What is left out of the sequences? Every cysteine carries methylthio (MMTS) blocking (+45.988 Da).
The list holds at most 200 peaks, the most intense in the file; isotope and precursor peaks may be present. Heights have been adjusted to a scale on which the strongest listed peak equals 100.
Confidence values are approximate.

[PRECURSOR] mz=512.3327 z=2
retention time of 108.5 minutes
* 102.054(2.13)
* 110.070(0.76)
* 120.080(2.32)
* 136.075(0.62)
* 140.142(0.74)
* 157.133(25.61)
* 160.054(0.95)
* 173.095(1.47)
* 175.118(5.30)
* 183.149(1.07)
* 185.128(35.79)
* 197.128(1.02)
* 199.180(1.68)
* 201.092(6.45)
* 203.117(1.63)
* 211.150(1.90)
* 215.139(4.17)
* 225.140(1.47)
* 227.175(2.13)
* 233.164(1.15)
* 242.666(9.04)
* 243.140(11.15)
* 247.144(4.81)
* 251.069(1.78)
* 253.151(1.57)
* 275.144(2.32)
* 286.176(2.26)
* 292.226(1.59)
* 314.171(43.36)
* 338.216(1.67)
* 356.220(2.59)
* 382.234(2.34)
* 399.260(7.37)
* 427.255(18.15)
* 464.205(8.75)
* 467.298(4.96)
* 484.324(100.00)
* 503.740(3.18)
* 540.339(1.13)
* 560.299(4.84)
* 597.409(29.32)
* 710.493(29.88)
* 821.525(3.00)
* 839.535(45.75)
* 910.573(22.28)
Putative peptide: LAQ(deam)LIPIVR, 0.99
Monoisotopic mass: 1022.6488 Da
Bonds covered: 6 of 8
Organism: Heligmosomoides polygyrus
Fragment annotation:
a2	157.13
y1	175.12
b2	185.13
int(LI-CO)	199.18
int(LI)	227.18
y4^2+	242.67
a3	286.18
b3	314.17
int(Q(deam)LI)	356.22
a4	399.26
b4	427.26
y4-NH3	467.30
y4	484.32
b5	540.34
y5	597.41
y6	710.49
y7	839.54
y8	910.57

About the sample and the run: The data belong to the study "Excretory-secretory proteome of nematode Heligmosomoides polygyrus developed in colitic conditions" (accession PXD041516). The sample originates from Heligmosomoides polygyrus bakeri. Experimental condition: material: excretory-secretory products; time: L4 stage (6 days post infection). Cleavage enzyme: trypsin. Which instrument? LTQ Orbitrap Elite.